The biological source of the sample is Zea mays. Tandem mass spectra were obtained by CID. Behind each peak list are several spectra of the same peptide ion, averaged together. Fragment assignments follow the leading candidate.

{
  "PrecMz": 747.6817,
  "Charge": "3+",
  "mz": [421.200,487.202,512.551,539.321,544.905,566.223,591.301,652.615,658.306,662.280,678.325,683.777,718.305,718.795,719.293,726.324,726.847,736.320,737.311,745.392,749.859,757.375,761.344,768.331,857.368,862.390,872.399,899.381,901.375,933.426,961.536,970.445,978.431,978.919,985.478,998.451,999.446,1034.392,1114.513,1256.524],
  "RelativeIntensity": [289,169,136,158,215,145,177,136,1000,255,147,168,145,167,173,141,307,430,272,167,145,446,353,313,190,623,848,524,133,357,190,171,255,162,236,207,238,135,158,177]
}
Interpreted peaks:
658.306	y6
757.375	y7 +V
872.399	y8 +D
985.478	y9 +I
1114.513	y10 +E
736.320	b7
899.381	b8 +Y
998.451	b9 +V
1256.524	b11 +EE
718.305	b7-H2O
970.445	a9
487.202	int(EEID)
737.311	b7 iso1
999.446	b9 iso1
Best hit: HPDADSLYVEEIDVGEEAPR - 90%
Residues the ladder does not order: H1-L7, G15-R20